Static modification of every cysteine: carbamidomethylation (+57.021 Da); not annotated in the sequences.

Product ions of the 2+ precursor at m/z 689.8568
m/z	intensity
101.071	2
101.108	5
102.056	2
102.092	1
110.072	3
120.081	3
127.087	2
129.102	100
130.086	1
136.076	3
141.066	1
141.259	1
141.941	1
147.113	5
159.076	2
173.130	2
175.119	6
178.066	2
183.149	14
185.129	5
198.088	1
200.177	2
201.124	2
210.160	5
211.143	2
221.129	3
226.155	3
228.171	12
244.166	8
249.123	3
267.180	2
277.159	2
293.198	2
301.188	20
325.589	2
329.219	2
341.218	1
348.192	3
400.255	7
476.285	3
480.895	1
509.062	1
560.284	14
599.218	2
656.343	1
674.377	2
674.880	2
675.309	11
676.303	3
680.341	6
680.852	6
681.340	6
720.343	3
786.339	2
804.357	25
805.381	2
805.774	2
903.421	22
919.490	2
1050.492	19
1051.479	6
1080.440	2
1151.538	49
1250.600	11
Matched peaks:
147.11	y1+ +K
244.17	y2+ +P
301.19	y3+ +G
400.26	y4+ +V
560.28	y5+ +C
675.31	y6+ +D
804.36	y7+ +E
903.42	y8+ +V
1050.49	y9+ +F
1151.54	y10+ +T
1250.60	y11+ +V
228.17	b2+ +KV
329.22	b3+ +T
476.29	b4+ +F
129.10	y1-H2O+
130.09	y1-NH3+
226.16	y2-H2O+
786.34	y7-H2O+
210.16	b2-H2O+
211.14	b2-NH3+
101.11	a1+
200.18	a2+
680.85	precursor-H2O++
681.34	precursor-NH3++
173.13	int VT-CO
201.12	int VT
221.13	int TF-CO
249.12	int TF
348.19	int VTF
102.06	immonium E
120.08	immonium F
Top hit: KVTFVEDCVGPK (confidence 99%)
Matched intensity: 80%
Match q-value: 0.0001

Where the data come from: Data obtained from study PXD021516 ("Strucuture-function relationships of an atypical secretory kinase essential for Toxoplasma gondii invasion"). The biological material was derived from Toxoplasma gondii GT1. Cleavage enzyme: trypsin. The spectra were recorded on Q Exactive Plus.